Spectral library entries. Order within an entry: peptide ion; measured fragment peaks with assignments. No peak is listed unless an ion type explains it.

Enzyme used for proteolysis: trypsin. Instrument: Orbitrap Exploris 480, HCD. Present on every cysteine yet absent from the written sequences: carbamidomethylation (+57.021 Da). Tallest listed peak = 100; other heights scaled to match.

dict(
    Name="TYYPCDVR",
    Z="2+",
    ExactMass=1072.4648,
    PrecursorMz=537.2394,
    peak_list={
    136.076: (41.5, "immonium Y"),
    175.119: (7.0, "y1"),
    237.123: (100.0, "a2"),
    257.160: (1.2, "y2-NH3"),
    258.091: (1.7, "PC internal"),
    265.118: (31.4, "b2"),
    274.187: (41.0, "y2"),
    323.652: (23.2, "y5^2+"),
    373.117: (6.1, "PCD internal"),
    389.213: (2.7, "y3"),
    405.184: (5.3, "y6^2+"),
    472.186: (1.8, "PCDV internal"),
    549.245: (8.4, "y4"),
    629.268: (3.4, "y5-NH3"),
    646.297: (74.8, "y5"),
    792.332: (1.7, "y6-NH3"),
    809.360: (45.6, "y6"),
    972.418: (1.7, "y7")
}
)
ID confidence: 0.99

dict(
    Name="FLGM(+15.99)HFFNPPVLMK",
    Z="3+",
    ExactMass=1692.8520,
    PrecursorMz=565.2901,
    peak_list={
    120.081: (100.0, "immonium F"),
    129.102: (25.4, "y1-H2O"),
    130.086: (10.3, "y1-NH3"),
    147.113: (22.6, "y1"),
    233.165: (25.9, "a2"),
    278.154: (5.9, "y2"),
    587.359: (9.1, "y5"),
    615.325: (5.8, "y10^2+"),
    684.411: (21.7, "y6"),
    798.459: (7.0, "y7"),
    945.530: (6.5, "y8"),
    1092.599: (5.5, "y9")
}
)
ID confidence: 0.99

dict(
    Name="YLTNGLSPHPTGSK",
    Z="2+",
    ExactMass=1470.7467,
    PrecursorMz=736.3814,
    peak_list={
    129.102: (6.3, "y1-H2O"),
    136.076: (75.6, "immonium Y"),
    147.113: (6.3, "y1"),
    207.125: (4.2, "PH-CO internal"),
    215.139: (3.6, "LT internal"),
    216.098: (8.5, "TN internal"),
    234.145: (4.3, "y2"),
    235.117: (5.1, "PH internal"),
    249.159: (100.0, "a2"),
    273.119: (11.6, "TNG internal"),
    277.154: (32.7, "b2"),
    291.166: (8.0, "y3"),
    378.203: (7.6, "b3"),
    386.204: (4.2, "LTNG internal"),
    392.216: (5.8, "y4"),
    471.255: (5.8, "y5-H2O"),
    489.266: (59.4, "y5"),
    490.762: (3.6, "y10^2+"),
    532.239: (4.2, "b5-NH3"),
    549.266: (4.5, "b5"),
    589.300: (4.9, "y12-H2O^2+"),
    589.795: (6.2, "y12-NH3^2+"),
    598.306: (13.5, "y12^2+"),
    608.318: (5.7, "y6-H2O"),
    626.326: (13.5, "y6"),
    705.367: (4.5, "y7-H2O"),
    723.378: (41.9, "y7"),
    727.379: (4.8, "precursor-H2O^2+"),
    792.403: (3.9, "y8-H2O"),
    810.410: (38.3, "y8"),
    923.493: (10.6, "y9"),
    980.516: (34.6, "y10"),
    983.493: (5.3, "b9"),
    1077.534: (5.6, "y11-NH3"),
    1094.558: (25.4, "y11"),
    1177.598: (7.2, "y12-H2O"),
    1178.581: (13.8, "y12-NH3"),
    1195.606: (68.8, "y12")
}
)
ID confidence: 0.99